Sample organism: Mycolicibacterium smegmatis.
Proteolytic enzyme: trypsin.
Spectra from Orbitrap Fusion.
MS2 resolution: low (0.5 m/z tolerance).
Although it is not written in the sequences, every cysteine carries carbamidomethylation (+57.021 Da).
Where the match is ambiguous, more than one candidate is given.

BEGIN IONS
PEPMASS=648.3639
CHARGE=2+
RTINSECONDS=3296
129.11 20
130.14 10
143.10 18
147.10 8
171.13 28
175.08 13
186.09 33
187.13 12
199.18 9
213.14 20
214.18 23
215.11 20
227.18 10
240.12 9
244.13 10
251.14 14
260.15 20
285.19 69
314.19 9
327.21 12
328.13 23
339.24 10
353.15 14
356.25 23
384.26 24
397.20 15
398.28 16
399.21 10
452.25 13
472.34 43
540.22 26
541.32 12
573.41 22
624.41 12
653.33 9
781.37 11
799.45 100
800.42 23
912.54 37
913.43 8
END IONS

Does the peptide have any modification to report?
No, none.

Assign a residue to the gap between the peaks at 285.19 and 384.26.
The residue mass of valine (V) is 99.07, which matches the gap of 99.07.

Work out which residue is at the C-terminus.
K, lysine.

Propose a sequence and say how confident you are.
1. VANVLPETPDIK, very strong, 99%

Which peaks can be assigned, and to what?
y1-H2O (129.11), a2 (143.10), y1 (147.10), b2 (171.13), y2 (260.15), b3 (285.19), a4 (356.25), b4 (384.26), y4 (472.34), y5 (573.41), y7 (799.45), y7 M+1 (800.42), y8 (912.54), y8 M+1 (913.43)

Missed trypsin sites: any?
The peptide contains none.

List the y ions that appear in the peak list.
y1, y2, y4, y5, y7 and y8.

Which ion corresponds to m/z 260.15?
For m/z 260.15, the assignment is y2: the last 2 residues (IK), charge 1+.